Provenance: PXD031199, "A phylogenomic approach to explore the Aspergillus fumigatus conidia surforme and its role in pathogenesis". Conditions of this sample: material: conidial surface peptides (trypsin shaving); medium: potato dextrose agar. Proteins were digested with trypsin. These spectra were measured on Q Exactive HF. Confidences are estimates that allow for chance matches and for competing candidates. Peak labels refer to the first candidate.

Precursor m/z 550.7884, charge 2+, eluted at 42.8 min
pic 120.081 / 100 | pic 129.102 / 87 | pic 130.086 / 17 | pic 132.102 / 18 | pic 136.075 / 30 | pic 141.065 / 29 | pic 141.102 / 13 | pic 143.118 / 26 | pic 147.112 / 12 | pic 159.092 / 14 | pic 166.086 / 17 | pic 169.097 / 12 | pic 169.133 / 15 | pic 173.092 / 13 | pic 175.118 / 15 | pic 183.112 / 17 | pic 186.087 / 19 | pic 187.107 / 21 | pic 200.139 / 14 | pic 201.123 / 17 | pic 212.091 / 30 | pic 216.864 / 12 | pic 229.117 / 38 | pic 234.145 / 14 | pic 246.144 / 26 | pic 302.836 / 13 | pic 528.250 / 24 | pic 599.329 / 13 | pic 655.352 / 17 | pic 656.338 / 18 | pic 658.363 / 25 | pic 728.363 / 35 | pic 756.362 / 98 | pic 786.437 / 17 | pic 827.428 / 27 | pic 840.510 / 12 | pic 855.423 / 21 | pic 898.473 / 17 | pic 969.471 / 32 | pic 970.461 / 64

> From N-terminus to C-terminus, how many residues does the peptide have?
11 amino acid residues.

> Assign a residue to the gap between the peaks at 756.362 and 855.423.
It works out to 99.061, which fits valine (V) (residue mass 99.068).

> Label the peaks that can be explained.
y(1) 132.102
y(2) 246.144
y(7) 786.437
b(3) 186.087
b(6) 528.250
b(8) 756.362
b(9) 855.423
b(10) 969.471
y(2)-NH3 229.117
a(8) 728.363
a(9) 827.428

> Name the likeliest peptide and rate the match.
* GGAEGRVEVNI (prob. 0.99)

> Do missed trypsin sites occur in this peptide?
1 skipped, after R6.

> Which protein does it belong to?
ATP citrate synthase (ALT_0409, A0AAN4PBH4, Aspergillus lentulus), residues 647 to 657 (other genes whose proteins hold it: 2).

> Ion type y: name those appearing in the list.
y1, y2 and y7.